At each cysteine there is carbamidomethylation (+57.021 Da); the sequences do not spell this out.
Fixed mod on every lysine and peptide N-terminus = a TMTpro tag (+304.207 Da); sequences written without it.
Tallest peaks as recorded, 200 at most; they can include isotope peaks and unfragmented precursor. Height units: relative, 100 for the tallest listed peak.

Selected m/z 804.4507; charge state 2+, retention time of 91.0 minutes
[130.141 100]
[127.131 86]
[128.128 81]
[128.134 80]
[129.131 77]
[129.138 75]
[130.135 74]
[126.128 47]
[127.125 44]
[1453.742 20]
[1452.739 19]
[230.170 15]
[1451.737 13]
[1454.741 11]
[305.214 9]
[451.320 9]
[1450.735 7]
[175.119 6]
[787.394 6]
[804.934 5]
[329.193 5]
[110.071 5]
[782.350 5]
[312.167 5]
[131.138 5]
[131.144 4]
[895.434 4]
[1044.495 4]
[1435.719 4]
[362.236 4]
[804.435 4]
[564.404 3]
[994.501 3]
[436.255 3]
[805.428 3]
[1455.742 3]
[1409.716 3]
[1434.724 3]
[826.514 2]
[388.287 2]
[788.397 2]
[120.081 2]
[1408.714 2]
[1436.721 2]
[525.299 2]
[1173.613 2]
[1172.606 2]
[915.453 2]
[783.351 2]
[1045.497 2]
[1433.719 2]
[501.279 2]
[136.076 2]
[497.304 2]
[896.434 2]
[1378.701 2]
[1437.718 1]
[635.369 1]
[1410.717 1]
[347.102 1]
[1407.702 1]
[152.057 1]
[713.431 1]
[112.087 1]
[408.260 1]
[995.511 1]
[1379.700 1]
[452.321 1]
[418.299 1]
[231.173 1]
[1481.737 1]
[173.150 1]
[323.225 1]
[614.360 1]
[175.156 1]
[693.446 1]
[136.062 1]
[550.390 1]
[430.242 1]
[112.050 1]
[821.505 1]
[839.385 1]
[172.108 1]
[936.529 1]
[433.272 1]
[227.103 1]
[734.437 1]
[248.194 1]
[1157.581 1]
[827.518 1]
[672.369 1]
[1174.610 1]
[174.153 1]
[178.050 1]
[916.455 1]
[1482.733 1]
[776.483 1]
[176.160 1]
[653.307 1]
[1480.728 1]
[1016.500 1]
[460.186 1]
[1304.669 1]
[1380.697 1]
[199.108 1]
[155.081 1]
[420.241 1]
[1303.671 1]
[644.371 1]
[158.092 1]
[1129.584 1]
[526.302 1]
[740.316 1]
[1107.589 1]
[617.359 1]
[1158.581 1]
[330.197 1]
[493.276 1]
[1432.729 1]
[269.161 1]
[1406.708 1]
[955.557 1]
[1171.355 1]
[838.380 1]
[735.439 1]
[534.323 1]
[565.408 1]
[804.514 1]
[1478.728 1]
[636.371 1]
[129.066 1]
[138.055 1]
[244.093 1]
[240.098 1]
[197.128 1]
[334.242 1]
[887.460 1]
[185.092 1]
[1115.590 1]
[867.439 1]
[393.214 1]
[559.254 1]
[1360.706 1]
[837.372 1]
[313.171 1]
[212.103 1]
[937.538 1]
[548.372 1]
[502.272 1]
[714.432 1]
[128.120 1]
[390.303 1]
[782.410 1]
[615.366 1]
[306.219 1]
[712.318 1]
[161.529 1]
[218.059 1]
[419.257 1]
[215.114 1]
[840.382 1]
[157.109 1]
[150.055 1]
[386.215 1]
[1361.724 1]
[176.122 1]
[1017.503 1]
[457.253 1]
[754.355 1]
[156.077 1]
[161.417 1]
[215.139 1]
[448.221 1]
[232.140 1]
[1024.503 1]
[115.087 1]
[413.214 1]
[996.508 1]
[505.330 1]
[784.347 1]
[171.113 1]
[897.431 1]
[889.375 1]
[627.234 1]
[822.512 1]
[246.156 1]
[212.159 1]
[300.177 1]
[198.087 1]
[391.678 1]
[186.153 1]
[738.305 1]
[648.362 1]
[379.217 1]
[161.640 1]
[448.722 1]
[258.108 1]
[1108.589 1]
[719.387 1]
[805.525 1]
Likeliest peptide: GYFDQELK
ID confidence: secure, 99%
Mods: only the fixed ones
Calculated monoisotopic mass: 1606.8852 Da
Bond coverage: 7 of 7
Neutral mass: 1606.887 Da
Residues the ladder does not order: none
Assigned peaks: 451.320 y1+; 564.404 y2+; 693.446 y3+; 821.505 y4+; 936.529 y5+; 362.236 b1+; 525.299 b2+; 672.369 b3+; 787.394 b4+; 915.453 b5+; 1044.495 b6+; 1157.581 b7+; 334.242 a1+; 497.304 a2+; 644.371 a3+; 887.460 a5+; 1016.500 a6+; 1129.584 a7+; 120.081 imm(F); 136.076 imm(Y); 305.214 cleaved tag; 126.128 tag reporter; 127.125 tag reporter; 127.131 tag reporter; 128.128 tag reporter; 128.134 tag reporter; 129.131 tag reporter; 129.138 tag reporter; 130.135 tag reporter; 130.141 tag reporter; 131.138 tag reporter; 131.144 tag reporter; 306.219 cleaved tag isotope; 452.321 y1+ isotope; 526.302 b2+ isotope; 565.408 y2+ isotope; 788.397 b4+ isotope; 822.512 y4+ isotope; 916.455 b5+ isotope; 937.538 y5+ isotope; 1017.503 a6+ isotope; 1045.497 b6+ isotope; 1158.581 b7+ isotope
Likely interfering peptide: MGCEIVIATPGR, 2+, precursor 804.43. Ions: 175.119 y1+; 232.140 y2+; 329.193 y3+; 430.242 y4+; 493.276 b2+; 501.279 y5+; 614.360 y6+; 653.307 b3+; 713.431 y7+; 782.350 b4+; 826.514 y8+; 895.434 b5+; 955.557 y9+; 994.501 b6+; 1107.589 b7+; 1115.590 y10+; 1172.606 y11+

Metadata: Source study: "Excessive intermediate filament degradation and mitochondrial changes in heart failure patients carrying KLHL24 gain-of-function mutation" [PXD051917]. The material is from Homo sapiens. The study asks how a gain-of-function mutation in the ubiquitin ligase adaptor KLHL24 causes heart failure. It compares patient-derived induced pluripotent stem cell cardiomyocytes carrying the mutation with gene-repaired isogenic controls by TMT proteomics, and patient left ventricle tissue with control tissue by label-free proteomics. Enzyme used for proteolysis: trypsin. Setup: Orbitrap Exploris 480, HCD.